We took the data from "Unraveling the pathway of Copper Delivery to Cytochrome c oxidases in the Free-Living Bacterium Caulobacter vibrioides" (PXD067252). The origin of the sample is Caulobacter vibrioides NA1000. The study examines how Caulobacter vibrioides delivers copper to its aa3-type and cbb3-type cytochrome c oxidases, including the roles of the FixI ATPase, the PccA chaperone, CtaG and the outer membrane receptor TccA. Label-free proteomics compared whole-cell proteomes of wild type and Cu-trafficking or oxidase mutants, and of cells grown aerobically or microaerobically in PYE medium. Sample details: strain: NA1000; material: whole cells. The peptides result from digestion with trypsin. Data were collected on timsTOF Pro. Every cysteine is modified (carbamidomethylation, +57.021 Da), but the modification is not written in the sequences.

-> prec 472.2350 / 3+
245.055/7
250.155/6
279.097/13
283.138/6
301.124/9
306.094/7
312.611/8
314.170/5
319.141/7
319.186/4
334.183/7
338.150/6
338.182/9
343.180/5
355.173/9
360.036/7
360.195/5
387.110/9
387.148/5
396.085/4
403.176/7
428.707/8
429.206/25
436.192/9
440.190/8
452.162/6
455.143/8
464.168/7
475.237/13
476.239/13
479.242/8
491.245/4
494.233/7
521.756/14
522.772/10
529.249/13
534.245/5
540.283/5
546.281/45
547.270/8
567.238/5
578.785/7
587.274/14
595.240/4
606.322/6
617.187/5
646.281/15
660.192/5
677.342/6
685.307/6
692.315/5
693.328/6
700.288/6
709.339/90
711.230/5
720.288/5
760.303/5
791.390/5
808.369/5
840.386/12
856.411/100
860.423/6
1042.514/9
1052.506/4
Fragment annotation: 338.182 (y2), 475.237 (y3), 546.281 (y4), 709.339 (y5), 355.173 (y5 2+), 856.411 (y6), 428.707 (y6 2+), 1042.514 (y8), 521.756 (y8 2+), 587.274 (y9 2+), 529.249 (y4-NH3), 692.315 (y5-NH3)
Proposed peptides:
- AGIMSVFYAHYR, probability 0.99
Chemical formula: C66H95N17O16S
Calculated monoisotopic mass: 1413.6863 Da
Precursor mass error: -2.2 ppm
Share of listed intensity explained: 47%
Backbone bonds with an ion: 7 of 11
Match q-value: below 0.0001
From protein: Protein tyrosine phosphatase CtpA (ctpA, A0A0H3C5L5)
Protein positions: 130-141
Organism: Caulobacter vibrioides